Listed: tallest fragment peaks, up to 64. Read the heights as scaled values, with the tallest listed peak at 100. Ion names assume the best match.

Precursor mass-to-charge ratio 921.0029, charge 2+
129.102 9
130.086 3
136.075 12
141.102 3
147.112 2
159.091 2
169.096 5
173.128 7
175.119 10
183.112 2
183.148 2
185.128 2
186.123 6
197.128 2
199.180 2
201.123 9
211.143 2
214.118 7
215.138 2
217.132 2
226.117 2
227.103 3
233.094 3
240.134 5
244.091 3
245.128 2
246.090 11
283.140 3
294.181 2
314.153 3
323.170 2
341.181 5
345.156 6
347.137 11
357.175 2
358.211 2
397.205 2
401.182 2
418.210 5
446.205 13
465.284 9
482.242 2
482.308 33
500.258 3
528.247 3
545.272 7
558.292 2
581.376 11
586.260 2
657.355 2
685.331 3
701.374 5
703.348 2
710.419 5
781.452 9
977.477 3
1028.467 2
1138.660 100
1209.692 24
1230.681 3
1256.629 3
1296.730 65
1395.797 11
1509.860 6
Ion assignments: AP-CO internal at 141.102, AP internal at 169.096, a2 at 173.128, y1 at 175.119, b2-H2O at 183.112, PL-CO internal at 183.148, LA internal at 185.128, NV-CO internal at 186.123, VP internal at 197.128, b2 at 201.123, PL internal at 211.143, NV internal at 214.118, PF-CO internal at 217.132, TM internal at 233.094, PF internal at 245.128, MN internal at 246.090, VPP internal at 294.181, b3-H2O at 314.153, MNV internal at 345.156, TMN internal at 347.137, PFL internal at 358.211, AEVP internal at 397.205, a4 at 418.210, b4 at 446.205, y4-NH3 at 465.284, y4 at 482.308, b5-NH3 at 528.247, b5 at 545.272, PFLAE internal at 558.292, y5 at 581.376, PFLAEV internal at 657.355, b7-H2O at 685.331, b7 at 703.348, y6 at 710.419, y7 at 781.452, y10 at 1138.660, y11 at 1209.692, y12 at 1296.730, y13 at 1395.797
What it could be:
1. VTMNVSAPFLAEVPPLR | high
PTMs: none
Formula: C84H137N21O23S
Monoisotopic mass: 1839.9917 Da
Backbone bonds with an ion: 10 of 16
Source protein: Adenosine kinase (PANT1444_LOCUS18056, A0A7S0HYE6)
Position in protein: 171-187
Precursor neutral mass: 1839.991 Da

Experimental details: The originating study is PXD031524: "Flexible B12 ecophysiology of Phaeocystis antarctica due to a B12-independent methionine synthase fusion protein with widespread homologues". The sample was taken from Phaeocystis antarctica. The peptides come from proteins digested with trypsin. Acquisition instrument: Q Exactive.